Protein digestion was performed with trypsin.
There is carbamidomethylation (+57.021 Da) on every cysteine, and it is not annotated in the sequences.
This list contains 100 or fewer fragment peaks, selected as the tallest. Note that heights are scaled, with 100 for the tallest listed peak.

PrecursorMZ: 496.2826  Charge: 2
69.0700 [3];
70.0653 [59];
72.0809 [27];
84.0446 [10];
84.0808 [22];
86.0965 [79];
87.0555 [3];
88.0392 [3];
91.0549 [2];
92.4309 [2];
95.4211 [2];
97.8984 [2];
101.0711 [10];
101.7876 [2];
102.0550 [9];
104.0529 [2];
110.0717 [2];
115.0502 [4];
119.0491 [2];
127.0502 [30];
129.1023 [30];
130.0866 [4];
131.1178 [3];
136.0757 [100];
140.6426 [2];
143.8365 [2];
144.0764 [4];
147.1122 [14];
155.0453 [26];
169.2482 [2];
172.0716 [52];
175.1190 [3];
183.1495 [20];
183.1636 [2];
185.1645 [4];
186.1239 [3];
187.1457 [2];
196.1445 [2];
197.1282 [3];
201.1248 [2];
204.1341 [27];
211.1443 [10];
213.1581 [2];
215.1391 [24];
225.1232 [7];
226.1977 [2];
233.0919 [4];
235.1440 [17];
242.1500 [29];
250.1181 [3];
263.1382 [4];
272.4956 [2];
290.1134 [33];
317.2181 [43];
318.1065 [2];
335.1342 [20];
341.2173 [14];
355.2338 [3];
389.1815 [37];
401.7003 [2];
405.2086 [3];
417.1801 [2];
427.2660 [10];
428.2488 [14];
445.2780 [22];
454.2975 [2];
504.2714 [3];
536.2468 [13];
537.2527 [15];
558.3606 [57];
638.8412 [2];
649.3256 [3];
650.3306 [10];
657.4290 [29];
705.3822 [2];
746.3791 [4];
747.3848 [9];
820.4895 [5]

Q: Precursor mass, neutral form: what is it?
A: The neutral mass is 990.551 Da, from (m/z − 1.00728) × 2.

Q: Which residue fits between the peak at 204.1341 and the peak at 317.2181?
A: The step is 113.0840; leucine or isoleucine (L/I) has residue mass 113.0841 and matches it.

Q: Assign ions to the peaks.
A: y1 = 147.1122, y2 = 204.1341, y3 = 317.2181, y4 = 445.2780, y5 = 558.3606, y6 = 657.4290, y7 = 820.4895, b2 = 172.0716, b3 = 335.1342, y1-H2O = 129.1023, y1-NH3 = 130.0866, y2-H2O = 186.1239, y4-H2O = 427.2660, y4-NH3 = 428.2488, b2-NH3 = 155.0453, b3-NH3 = 318.1065, b4-NH3 = 417.1801, a2 = 144.0764, int VI-CO = 185.1645, int VI = 213.1581, int YV-CO = 235.1440, int IQ = 242.1500, int YV = 263.1382, int VIQ = 341.2173, int IQL = 355.2338, imm V = 72.0809, imm Q-NH3 = 84.0446, imm K-NH3 = 84.0808, imm L/I = 86.0965, imm N = 87.0555, imm Q = 101.0711, imm Y = 136.0757

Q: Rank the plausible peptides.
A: GNYVIQLGK
Estimated confidence: 0.99
Other candidates: none

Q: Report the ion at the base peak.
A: The ion imm Y gives the peak at m/z 136.0757; it corresponds to the immonium ion of tyrosine.